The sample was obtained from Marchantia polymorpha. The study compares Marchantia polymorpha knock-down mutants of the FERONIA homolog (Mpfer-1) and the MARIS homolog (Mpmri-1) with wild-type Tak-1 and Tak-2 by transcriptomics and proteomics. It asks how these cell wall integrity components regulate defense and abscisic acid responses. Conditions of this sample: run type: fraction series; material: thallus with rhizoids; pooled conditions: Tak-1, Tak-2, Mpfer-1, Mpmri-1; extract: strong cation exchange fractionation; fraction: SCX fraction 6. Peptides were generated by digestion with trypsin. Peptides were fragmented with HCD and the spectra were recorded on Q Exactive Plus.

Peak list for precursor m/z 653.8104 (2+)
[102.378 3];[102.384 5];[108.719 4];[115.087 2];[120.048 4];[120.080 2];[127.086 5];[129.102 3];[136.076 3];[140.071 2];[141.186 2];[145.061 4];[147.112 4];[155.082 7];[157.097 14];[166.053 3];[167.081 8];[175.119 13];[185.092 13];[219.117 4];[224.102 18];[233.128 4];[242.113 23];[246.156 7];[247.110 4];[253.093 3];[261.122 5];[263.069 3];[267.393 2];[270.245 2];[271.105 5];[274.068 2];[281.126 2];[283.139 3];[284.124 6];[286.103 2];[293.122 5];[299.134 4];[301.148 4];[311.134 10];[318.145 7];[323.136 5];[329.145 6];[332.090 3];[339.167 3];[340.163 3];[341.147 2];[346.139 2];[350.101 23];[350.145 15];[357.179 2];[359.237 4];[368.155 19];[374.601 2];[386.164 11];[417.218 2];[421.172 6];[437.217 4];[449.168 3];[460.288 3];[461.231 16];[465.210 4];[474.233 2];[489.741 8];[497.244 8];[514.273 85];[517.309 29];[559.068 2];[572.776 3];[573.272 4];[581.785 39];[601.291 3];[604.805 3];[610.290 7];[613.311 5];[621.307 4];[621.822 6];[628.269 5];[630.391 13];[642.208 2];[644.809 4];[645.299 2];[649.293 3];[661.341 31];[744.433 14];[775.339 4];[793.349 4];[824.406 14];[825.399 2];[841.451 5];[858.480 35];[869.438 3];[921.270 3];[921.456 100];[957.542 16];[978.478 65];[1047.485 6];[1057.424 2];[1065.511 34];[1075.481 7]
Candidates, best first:
- SGPSGPYFPNQR, firm
Mods: none; Formula: C58H83N17O18; Mass error: -3.0 ppm; Bond coverage: 10 of 11; Organism: Marchantia polymorpha; Observed mass: 1305.606 Da; Residues the ladder does not order: N10-Q11
Fragment matches:
- imm F, 120.080
- int GP-CO, 127.086
- imm Y, 136.076
- b2, 145.061
- int GP, 155.082
- int PS-CO, 157.097
- int PS-H2O, 167.081
- y1, 175.119
- int PS, 185.092
- b3-H2O, 224.102
- int PY-CO, 233.128
- b3, 242.113
- int PY, 261.122
- int GPSG, 299.134
- a4, 301.148
- b4-H2O, 311.134
- int GPY, 318.145
- b4, 329.145
- int PSGP, 339.167
- int PNQ, 340.163
- b5-H2O, 368.155
- b5, 386.164
- y3, 417.218
- y7²⁺, 461.231
- b6-H2O, 465.210
- y8²⁺, 489.741
- y4-NH3, 497.244
- y4, 514.273
- y10-H2O²⁺, 572.776
- y10-NH3²⁺, 573.272
- y10²⁺, 581.785
- y11-H2O²⁺, 601.291
- y11²⁺, 610.290
- b7-H2O, 628.269
- prec-H2O²⁺, 644.809
- prec-NH3²⁺, 645.299
- int PSGPYF, 649.293
- y5, 661.341
- b8-H2O, 775.339
- b8, 793.349
- y6, 824.406
- y7, 921.456
- y8, 978.478
- y9, 1065.511
Likely also present: SDM[+15.9949]VNNLGTIAR (2+), giving y2 246.156, b3 350.101, y3 359.237, b4 449.168, y4 460.288, y5 517.309, y6 630.391, y7 744.433, y8 858.480, y9 957.542